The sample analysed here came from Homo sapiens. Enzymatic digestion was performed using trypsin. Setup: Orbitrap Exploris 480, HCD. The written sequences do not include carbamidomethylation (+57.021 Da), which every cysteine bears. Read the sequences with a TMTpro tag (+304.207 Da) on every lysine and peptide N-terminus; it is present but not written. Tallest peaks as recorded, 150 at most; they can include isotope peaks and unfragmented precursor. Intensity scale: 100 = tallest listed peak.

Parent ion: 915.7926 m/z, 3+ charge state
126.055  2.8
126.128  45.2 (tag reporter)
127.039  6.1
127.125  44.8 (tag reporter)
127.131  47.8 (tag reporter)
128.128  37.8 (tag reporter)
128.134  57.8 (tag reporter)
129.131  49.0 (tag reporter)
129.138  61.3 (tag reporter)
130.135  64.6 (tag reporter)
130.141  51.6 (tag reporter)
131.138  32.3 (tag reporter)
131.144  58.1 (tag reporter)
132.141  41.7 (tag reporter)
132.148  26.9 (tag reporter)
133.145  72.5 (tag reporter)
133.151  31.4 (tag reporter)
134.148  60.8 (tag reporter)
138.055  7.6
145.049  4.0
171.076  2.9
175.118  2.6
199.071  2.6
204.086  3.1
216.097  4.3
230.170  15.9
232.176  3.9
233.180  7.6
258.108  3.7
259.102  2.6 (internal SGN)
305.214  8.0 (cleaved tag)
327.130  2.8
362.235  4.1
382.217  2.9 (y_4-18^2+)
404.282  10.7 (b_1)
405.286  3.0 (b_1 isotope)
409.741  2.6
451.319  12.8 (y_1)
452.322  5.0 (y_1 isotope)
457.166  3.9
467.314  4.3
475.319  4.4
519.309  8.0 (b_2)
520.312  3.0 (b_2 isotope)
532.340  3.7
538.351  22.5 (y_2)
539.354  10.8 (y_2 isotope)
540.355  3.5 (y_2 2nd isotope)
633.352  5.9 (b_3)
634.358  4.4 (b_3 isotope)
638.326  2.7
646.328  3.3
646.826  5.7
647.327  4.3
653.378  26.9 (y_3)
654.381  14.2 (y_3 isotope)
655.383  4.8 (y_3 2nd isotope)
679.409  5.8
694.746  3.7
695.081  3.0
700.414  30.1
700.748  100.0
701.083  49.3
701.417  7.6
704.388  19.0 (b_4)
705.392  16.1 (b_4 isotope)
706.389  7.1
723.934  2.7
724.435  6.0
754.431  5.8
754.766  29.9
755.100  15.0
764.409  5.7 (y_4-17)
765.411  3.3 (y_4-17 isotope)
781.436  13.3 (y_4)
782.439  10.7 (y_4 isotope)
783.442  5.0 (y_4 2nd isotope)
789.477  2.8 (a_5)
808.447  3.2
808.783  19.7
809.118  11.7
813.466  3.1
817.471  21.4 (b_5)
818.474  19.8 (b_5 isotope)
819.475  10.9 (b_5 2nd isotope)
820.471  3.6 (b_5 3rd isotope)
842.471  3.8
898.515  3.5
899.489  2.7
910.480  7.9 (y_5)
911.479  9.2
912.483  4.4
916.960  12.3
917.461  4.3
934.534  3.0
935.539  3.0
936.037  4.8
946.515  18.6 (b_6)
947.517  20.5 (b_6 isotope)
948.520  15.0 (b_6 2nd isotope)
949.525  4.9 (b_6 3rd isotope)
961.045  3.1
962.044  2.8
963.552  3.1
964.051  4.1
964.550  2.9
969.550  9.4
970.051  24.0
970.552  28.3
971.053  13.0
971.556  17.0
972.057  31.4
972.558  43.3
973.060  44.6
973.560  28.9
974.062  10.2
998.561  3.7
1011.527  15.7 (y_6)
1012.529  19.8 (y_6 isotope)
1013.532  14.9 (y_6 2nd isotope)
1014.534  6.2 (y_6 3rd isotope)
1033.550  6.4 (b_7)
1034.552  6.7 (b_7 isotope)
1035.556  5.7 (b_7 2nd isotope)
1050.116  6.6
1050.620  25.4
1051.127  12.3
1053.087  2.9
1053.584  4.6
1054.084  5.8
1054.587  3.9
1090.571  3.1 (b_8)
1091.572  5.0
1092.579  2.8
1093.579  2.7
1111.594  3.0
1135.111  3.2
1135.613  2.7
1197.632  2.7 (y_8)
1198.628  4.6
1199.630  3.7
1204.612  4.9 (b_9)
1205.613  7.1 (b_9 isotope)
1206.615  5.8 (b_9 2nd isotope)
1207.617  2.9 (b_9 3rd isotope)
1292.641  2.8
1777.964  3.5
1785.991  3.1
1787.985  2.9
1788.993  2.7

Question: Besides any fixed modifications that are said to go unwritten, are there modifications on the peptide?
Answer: Yes: deamidation on Q6.

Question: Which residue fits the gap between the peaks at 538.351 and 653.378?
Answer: A difference of 115.027 is observed; it matches aspartate (D), residue mass 115.027.

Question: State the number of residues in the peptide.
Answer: 20 amino acid residues.

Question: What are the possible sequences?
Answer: VDNALQ[+0.9840]SGNSQESVTEQDSK
Estimated confidence: 99%
Close rivals: none

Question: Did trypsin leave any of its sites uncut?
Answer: No, none.